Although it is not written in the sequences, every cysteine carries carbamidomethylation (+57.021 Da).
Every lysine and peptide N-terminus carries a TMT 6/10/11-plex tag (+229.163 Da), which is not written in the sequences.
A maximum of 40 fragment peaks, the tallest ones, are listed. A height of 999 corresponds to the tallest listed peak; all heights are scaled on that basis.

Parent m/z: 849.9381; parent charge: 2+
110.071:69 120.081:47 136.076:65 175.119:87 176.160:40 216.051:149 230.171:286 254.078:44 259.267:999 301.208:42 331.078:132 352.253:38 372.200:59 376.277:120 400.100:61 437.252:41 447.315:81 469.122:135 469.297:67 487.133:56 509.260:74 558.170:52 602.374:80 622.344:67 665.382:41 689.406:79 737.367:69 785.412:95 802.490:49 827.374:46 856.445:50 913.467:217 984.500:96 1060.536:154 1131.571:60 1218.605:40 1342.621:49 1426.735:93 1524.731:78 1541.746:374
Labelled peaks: 376.277 (y1) | 447.315 (y2) | 913.467 (y5) | 984.500 (y6) | 301.208 (b1) | 230.171 (whole tag)
Match: ALEGDAEWEAK with a sodium ion in place of a proton (+21.982 Da) (unlocalised) [0.40]
Neutral mass: 1697.862 Da

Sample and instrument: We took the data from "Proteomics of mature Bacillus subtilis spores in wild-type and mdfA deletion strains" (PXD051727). The sample originates from Bacillus subtilis PY79. Conditions of this sample: strain: PY79; material: mature spores; extract: high pH reversed-phase peptide fraction; fraction: 1. Protease for the digest: trypsin. Mass spectrometer: Orbitrap Fusion.